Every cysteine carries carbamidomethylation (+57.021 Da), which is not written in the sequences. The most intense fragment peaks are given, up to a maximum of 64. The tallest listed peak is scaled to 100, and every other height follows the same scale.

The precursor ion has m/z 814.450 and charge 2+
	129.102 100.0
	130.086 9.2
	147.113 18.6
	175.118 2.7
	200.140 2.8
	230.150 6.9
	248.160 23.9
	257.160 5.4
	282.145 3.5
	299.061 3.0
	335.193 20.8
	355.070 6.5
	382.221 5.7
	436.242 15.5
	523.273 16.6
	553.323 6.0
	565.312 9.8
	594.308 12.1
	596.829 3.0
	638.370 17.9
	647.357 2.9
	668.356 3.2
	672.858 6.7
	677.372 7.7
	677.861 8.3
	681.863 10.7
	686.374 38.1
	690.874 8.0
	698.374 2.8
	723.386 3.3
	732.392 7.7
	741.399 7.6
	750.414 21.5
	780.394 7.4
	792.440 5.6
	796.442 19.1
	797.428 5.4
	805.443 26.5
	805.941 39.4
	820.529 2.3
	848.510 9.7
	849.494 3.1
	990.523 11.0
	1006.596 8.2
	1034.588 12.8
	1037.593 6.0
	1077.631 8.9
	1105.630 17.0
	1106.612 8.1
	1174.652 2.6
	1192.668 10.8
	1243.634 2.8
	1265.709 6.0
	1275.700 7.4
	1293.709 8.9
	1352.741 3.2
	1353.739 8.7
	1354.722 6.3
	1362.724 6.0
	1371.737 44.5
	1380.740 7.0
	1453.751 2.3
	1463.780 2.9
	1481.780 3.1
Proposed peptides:
1. GAKPQRPLWASTSTK	99%
Mods: none | Chemical formula: C72H118N22O21 | Calculated monoisotopic mass: 1626.8842 Da | Protein match: Transaldolase (tal, Q0RH18) | Position in protein: 258-272 | Species: Frankia alni | Precursor neutral mass: 1626.885 Da | Stretches of unproven order: G1-A2, P4-R6, P7-L8
What each peak is: 129.10 is y1-H2O+, 130.09 is y1-NH3+, 147.11 is y1+, 200.14 is internal-AK, 230.15 is y2-H2O+, 248.16 is y2+, 257.16 is b3+, 335.19 is y3+, 382.22 is internal-PQR, 436.24 is y4+, 523.27 is y5+, 553.32 is b10++, 565.31 is y10-NH3++, 594.31 is y6+, 596.83 is b11++, 638.37 is b6+, 647.36 is b12++, 677.37 is y12-H2O++, 677.86 is y12-NH3++, 681.86 is b13-H2O++, 686.37 is y12++, 690.87 is b13++, 732.39 is b14-H2O++, 741.40 is b14++, 750.41 is y13++, 780.39 is y7+, 805.44 is p-H2O++, 805.94 is p-NH3++, 848.51 is b8+, 990.52 is y9+, 1006.60 is a9+, 1034.59 is b9+, 1077.63 is a10+, 1105.63 is b10+, 1174.65 is b11-H2O+, 1192.67 is b11+, 1265.71 is a12+, 1275.70 is b12-H2O+, 1293.71 is b12+, 1352.74 is a13+, 1353.74 is y12-H2O+, 1354.72 is y12-NH3+, 1362.72 is b13-H2O+, 1371.74 is y12+, 1380.74 is b13+, 1463.78 is b14-H2O+, 1481.78 is b14+

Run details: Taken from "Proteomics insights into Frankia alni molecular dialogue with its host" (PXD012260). Organism of origin: Frankia alni ACN14a. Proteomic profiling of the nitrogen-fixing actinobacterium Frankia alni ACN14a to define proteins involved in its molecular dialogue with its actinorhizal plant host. Recorded for this sample: strain: ACN14a. The peptides come from proteins digested with trypsin. Instrument used: Q Exactive.